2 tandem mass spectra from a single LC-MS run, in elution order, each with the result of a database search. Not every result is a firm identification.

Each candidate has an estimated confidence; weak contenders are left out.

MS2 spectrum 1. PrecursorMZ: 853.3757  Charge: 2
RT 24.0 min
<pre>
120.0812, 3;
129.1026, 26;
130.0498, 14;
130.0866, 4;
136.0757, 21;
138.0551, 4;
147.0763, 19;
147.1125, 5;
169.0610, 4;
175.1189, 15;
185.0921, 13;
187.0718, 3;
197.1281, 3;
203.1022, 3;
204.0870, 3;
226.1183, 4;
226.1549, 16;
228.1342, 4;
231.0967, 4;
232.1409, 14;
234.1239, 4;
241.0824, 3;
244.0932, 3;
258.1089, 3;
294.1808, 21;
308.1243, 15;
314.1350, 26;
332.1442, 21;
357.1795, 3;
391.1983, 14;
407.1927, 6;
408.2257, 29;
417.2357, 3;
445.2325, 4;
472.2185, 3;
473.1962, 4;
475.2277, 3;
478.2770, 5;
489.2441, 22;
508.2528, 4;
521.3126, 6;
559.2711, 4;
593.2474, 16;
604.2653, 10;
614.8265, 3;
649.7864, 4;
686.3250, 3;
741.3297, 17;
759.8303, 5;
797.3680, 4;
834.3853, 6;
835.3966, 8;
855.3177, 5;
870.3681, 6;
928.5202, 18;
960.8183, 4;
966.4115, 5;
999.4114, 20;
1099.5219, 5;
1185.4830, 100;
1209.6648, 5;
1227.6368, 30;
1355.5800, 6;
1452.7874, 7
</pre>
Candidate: VSYGIGEEEHDQEGR picked at isotope +1
Conf.: 90%
Matched peaks: 1185.4830 (y10), 489.2441 (y4), 136.0757 (Y immonium), 999.4114 (y8), 741.3297 (y6), 593.2474 (y10 2+), 308.1243 (SYG internal), 175.1189 (y1), 391.1983 (YGIG internal), 232.1409 (y2), 604.2653 (y5), 835.3966 (b8), 870.3681 (y7), 1355.5800 (y12), 407.1927 (b4), 759.8303 (y13 2+), 228.1342 (GIG internal), 649.7864 (y11 2+), 169.0610 (GE-H2O internal), 472.2185 (y4-NH3), 357.1795 (GIGE internal), 187.0718 (GE internal), 258.1089 (QE internal), 244.0932 (DQ internal)

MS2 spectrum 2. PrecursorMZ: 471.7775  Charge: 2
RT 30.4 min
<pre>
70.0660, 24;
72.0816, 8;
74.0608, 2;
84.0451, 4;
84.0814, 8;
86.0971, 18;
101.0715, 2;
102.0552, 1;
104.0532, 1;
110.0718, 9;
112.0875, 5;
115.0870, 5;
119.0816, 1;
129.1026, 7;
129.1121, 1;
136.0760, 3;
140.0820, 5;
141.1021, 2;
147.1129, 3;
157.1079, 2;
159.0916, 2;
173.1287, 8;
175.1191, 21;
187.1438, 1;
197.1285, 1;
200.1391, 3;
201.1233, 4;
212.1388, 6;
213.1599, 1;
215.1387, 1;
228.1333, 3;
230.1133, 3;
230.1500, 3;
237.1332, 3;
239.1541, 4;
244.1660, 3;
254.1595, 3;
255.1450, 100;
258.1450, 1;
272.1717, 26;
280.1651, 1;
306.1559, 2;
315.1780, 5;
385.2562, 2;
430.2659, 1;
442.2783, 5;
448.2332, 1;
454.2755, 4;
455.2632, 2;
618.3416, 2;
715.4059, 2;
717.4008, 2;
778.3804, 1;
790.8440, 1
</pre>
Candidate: no peptide assigned

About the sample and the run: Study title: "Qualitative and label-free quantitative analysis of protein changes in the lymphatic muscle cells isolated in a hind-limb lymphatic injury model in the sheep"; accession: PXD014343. Organism(s): Ovis aries. In a sheep model of lymphatic injury, one of two parallel hind-limb lymphatic collecting vessels was ligated while the contralateral limb served as internal control. Lymphatic muscle cells were grown out from remodeled and control vessels, pooled by leg of origin across three sheep, and compared by label-free bottom-up proteomics to assess mitochondrial dysfunction and oxidative stress. Experimental condition: material: primary lymphatic muscle cells (cultured); medium: DMEM high glucose with 10% fetal bovine serum; pooling: cells pooled from three sheep by leg of origin. The enzyme used for digestion was trypsin. Spectra were acquired on Q Exactive.